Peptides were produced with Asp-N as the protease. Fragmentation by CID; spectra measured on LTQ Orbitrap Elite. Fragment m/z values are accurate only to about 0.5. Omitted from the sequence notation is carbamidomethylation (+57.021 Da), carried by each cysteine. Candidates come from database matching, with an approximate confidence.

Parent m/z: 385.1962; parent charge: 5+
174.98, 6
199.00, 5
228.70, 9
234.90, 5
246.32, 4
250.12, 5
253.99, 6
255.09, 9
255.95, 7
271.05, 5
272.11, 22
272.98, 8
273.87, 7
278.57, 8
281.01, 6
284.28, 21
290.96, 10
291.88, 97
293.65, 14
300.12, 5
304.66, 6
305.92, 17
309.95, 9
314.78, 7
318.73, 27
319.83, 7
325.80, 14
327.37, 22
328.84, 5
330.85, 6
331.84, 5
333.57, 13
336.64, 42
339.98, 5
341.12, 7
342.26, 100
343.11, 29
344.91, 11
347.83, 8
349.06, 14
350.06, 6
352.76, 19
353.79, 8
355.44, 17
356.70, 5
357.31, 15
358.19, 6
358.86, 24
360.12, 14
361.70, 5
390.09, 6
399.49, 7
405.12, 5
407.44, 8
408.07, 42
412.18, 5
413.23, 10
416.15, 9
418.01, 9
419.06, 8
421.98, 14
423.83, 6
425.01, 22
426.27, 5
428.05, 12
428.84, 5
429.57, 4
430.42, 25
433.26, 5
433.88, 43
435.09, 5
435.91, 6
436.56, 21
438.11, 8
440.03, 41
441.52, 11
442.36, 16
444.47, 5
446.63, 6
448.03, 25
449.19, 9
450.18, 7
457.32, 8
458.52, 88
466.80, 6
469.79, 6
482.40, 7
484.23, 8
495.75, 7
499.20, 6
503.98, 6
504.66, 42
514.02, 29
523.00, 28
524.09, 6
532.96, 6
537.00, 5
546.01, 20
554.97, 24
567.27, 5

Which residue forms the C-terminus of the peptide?
Arginine [R].

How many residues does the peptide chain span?
The peptide is 15 residues long.

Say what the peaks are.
{"y5++": 342.26, "y7++": 458.52, "b8++": 504.66, "b8+++": 336.64, "b7++": 440.03, "y8++": 523.00, "b5++": 318.73, "b9++": 554.97, "b2": 272.11, "y3": 390.09, "b4": 499.20, "y1": 174.98}

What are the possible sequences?
DRARHELETMHRSQR [0.99]

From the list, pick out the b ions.
b2, b4, b5, b7, b8 and b9.

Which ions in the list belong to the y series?
y1, y3, y5, y7 and y8.

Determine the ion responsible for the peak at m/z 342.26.
The ion y5++ accounts for m/z 342.26: the last 5 residues (HRSQR), charge 2+.